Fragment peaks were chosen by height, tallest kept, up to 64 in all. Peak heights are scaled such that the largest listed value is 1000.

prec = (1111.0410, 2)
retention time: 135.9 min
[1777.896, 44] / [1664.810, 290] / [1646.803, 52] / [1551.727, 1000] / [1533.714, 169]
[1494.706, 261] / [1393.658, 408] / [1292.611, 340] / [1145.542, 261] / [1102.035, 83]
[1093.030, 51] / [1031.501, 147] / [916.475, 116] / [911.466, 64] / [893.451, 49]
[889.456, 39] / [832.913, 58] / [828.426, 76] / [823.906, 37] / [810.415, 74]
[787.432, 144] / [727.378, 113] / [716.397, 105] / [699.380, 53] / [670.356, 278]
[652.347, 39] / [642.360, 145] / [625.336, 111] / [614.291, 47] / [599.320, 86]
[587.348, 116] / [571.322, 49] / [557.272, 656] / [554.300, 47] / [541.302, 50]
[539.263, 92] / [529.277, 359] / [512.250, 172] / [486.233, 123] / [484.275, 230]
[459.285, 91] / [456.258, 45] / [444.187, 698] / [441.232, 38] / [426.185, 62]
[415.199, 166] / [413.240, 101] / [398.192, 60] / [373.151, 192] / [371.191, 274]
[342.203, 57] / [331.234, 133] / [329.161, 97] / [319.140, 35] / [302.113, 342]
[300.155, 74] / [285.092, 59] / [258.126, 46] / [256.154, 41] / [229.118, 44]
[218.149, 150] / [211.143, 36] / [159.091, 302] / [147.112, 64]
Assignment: AAWDLLGTTFNDEAQ(+0.98)QQLAK
Match confidence: highly likely
PTMs: deamidation on Q15 | Molecular formula: C98H149N25O34 | Theoretical neutral mass: 2220.0699 Da | Precursor mass error: -1.1 ppm | Matched intensity: 82% | Bond coverage: 16 of 19 | Protein: GLOBIN domain-containing protein (HPBE_LOCUS21819, A0A183GH14) | Position in protein: 154-173 | Order not shown by the fragments: A1-W3
Fragment assignments:
[1777.896, 44] "y16" / [1664.810, 290] "y15" / [1646.803, 52] "y15-H2O" / [1551.727, 1000] "y14" / [1533.714, 169] "y14-H2O"
[1494.706, 261] "y13" / [1393.658, 408] "y12" / [1292.611, 340] "y11" / [1145.542, 261] "y10" / [1102.035, 83] "precursor-H2O++"
[1093.030, 51] "none" / [1031.501, 147] "y9" / [916.475, 116] "y8" / [911.466, 64] "b9-H2O" / [893.451, 49] "none"
[889.456, 39] "y16++" / [832.913, 58] "y15++" / [828.426, 76] "b8" / [823.906, 37] "y15-H2O++" / [810.415, 74] "b8-H2O"
[787.432, 144] "y7" / [727.378, 113] "b7" / [716.397, 105] "y6" / [699.380, 53] "a7" / [670.356, 278] "b6"
[652.347, 39] "b6-H2O" / [642.360, 145] "a6" / [625.336, 111] "none" / [614.291, 47] "none" / [599.320, 86] "none"
[587.348, 116] "y5" / [571.322, 49] "none" / [557.272, 656] "b5" / [554.300, 47] "none" / [541.302, 50] "none"
[539.263, 92] "b5-H2O" / [529.277, 359] "a5" / [512.250, 172] "none" / [486.233, 123] "int(AWDL)" / [484.275, 230] "none"
[459.285, 91] "none" / [456.258, 45] "none" / [444.187, 698] "b4" / [441.232, 38] "none" / [426.185, 62] "none"
[415.199, 166] "int(WDL)" / [413.240, 101] "none" / [398.192, 60] "none" / [373.151, 192] "int(AWD)" / [371.191, 274] "none"
[342.203, 57] "int(DLL)" / [331.234, 133] "y3" / [329.161, 97] "b3" / [319.140, 35] "none" / [302.113, 342] "int(WD)"
[300.155, 74] "none" / [285.092, 59] "none" / [258.126, 46] "int(AW)" / [256.154, 41] "none" / [229.118, 44] "int(DL)"
[218.149, 150] "y2" / [211.143, 36] "none" / [159.091, 302] "W immonium" / [147.112, 64] "y1"

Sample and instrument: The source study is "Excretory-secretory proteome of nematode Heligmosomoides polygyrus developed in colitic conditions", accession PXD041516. This one is from Heligmosomoides polygyrus bakeri. Sample details: material: excretory-secretory products; time: L4 stage (6 days post infection). Digested with trypsin. Instrument used: LTQ Orbitrap Elite.